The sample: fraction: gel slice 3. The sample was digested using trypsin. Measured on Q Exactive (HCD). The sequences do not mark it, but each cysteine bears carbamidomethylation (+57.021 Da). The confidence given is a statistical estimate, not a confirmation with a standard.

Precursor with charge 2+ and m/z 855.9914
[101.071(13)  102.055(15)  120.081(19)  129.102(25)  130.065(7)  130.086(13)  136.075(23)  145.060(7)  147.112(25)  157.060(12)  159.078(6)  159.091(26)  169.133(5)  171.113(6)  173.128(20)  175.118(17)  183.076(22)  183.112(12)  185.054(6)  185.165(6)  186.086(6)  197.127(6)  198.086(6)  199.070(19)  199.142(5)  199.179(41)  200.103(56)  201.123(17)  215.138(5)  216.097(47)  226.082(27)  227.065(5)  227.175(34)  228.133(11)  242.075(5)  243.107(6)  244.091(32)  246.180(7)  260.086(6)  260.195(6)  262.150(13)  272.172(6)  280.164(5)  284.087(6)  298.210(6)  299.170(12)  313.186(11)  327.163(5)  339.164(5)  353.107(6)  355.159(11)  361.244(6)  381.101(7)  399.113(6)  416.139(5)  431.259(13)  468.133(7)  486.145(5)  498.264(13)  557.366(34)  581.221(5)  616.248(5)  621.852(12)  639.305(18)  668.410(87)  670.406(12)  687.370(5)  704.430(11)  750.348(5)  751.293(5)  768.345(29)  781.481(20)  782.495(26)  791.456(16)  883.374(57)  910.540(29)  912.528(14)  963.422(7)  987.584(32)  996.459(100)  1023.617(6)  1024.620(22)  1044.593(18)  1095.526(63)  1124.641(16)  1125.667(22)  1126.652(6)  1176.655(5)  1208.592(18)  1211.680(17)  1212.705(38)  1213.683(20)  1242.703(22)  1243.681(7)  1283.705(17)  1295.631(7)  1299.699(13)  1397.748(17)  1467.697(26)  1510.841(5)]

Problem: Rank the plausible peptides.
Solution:
1. LIANGPTGPVSFPVTIK	firm

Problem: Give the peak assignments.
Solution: y1 147.112 | y2 260.195 | y3 361.244 | y5 557.366 | y6 704.430 | y7 791.456 | y9 987.584 | y10 1044.593 | y12 1242.703 | y12++ 621.852 | b2 227.175 | b3 298.210 | y1-H2O 129.102 | y1-NH3 130.086 | a2 199.179 | imm. F 120.081

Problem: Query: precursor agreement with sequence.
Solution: theoretical_mz=855.9931; error=-2.0 ppm.

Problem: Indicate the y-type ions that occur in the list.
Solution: y1, y2, y3, y5, y6, y7, y9, y10 and y12.

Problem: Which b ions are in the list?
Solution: b2 and b3.